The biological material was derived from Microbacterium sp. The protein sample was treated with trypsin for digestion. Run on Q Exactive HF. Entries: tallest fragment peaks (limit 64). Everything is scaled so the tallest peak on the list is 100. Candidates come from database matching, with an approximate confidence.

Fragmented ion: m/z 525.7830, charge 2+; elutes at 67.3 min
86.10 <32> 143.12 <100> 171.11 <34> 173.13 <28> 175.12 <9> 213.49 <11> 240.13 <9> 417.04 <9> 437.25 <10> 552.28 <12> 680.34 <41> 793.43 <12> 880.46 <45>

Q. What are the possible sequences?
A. GISLQDVYR
Certainty: secure

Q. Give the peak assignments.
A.
a2+: 143.12
y7+: 880.46
y5+: 680.34
b2+: 171.11
Imm-L/I: 86.10
y6+: 793.43
y4+: 552.28
y3+: 437.25
y1+: 175.12
b3-H2O+: 240.13

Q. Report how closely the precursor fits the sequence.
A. With a calculated m/z of 525.7826, the error comes to +0.8 ppm.

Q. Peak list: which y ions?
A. y1, y3, y4, y5, y6 and y7.